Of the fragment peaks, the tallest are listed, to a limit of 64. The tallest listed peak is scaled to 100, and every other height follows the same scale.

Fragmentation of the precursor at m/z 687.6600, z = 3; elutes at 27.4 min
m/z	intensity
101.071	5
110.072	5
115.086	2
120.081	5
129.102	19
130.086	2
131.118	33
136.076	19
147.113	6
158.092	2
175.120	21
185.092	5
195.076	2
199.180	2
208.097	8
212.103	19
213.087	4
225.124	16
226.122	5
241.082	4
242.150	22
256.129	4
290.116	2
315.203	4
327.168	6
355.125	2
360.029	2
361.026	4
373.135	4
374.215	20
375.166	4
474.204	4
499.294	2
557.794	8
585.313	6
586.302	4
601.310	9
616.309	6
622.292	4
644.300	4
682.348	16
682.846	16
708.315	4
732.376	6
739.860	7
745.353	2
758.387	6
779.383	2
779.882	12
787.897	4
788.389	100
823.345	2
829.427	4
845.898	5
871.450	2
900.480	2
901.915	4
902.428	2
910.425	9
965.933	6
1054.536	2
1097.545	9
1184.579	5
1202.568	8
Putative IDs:
1. LQEDPNYSPQ(deam)RFPNAQR, probability 0.85
2. LQEDPNYSPQRFPN(deam)AQR, probability 0.05
Chemical formula: C89H133N27O30 | Calculated mass: 2059.9712 Da | Observed mass: 2059.958 Da | Stretches of unproven order: L1-Q2, P9-R11, P13-N14, A15-Q16
Assigned peaks (best match): y13^2 (788.39) | b2 (242.15) | y1 (175.12) | y3 (374.22) | imm. Y (136.08) | int PN (212.10) | y11^2 (682.85) | b2-17 (225.12) | y13-17^2 (779.88) | y15^2 (910.43) | y9-17 (1097.55) | y10^2 (601.31) | y9^2 (557.79) | y12^2 (739.86) | y6 (732.38) | y5 (585.31) | y16-17^2 (965.93) | y10-17 (1184.58) | y14^2 (845.90) | int SP (185.09) | imm. Q (101.07) | imm. F (120.08) | int DP (213.09) | int PNY (375.17) | int QED (373.14) | y15-17^2 (901.92) | y7-17 (871.45) | y13-18^2 (779.38) | y1-17 (158.09) | int QED-18 (355.13)

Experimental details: In terms of species, the sample is from Homo sapiens. Sample details: material: ejaculated spermatozoa. Protease used: trypsin. The fragmentation method was HCD.